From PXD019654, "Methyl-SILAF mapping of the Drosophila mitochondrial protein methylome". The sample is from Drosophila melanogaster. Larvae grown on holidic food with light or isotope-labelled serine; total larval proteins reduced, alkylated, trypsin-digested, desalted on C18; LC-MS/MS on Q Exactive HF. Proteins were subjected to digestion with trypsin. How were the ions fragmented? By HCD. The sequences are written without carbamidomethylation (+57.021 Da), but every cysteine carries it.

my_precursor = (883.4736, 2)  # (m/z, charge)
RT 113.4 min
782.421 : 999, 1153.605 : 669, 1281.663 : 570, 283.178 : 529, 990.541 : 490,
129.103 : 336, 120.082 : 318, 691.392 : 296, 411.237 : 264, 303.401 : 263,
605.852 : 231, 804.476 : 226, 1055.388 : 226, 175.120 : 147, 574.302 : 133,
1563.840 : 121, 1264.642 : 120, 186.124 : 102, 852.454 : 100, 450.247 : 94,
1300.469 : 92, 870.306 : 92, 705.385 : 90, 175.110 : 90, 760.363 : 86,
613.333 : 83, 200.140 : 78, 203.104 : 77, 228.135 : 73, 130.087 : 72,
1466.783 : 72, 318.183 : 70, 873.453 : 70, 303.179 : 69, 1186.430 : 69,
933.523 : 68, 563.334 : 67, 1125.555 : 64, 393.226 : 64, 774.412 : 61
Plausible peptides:
- TTPGKQYGEIGALFGAR, 99%
PTMs: none | Elemental formula: C79H124N22O24 | Monoisotopic mass: 1764.9159 Da | Explained intensity: 74% | Bond coverage: 13 of 16 | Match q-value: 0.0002 | Protein's organism: Drosophila melanogaster | Measured neutral mass: 1764.933 Da | Order not fixed by the main ion series: G11-A12, G15-A16
Fragment ions:
782.421 → y15^2
1153.605 → y11
1281.663 → y12
283.178 → internal-PGK
990.541 → y10
120.082 → imm(F)
691.392 → y7
411.237 → internal-PGKQ
804.476 → y8
175.120 → y1
574.302 → internal-PGKQY
1563.840 → y15
1264.642 → y12-17
186.124 → internal-GK
450.247 → y4
705.385 → y13^2
175.110 → a2
613.333 → b6
203.104 → b2
1466.783 → y14
318.183 → internal-LFG
303.179 → y3
933.523 → y9
563.334 → y5